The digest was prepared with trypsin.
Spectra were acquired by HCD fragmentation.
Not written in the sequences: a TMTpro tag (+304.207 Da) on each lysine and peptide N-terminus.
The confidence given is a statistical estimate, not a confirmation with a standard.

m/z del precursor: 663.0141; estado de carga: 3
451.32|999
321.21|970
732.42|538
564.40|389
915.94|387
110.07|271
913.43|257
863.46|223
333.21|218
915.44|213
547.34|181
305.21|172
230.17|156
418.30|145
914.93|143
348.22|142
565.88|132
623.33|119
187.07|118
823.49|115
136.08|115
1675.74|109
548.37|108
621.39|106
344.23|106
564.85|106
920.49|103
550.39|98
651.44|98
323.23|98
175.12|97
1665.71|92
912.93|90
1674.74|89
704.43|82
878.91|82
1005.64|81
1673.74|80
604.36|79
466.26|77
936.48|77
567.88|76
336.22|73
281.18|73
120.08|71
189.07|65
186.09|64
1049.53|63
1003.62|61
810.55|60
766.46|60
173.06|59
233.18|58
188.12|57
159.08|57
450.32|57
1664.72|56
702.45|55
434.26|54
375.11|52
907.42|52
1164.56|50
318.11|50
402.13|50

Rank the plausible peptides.
LEGQMGEDGN(deam)SIK
Certainty: 0.99

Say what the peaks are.
y1 451.32, b4 732.42, y2 564.40, b5 863.46, b2 547.34, whole tag 305.21, b1 418.30, y5 823.49, b6 920.49, y3 651.44, a4 704.43, b3 604.36, b7 1049.53, y4 766.46, internal DGN(deam)S 375.11, b8 1164.56, internal MGE 318.11

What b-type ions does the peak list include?
b1, b2, b3, b4, b5, b6, b7 and b8.

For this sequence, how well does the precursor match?
From the calculated m/z, 663.0148, an error of -1.0 ppm follows.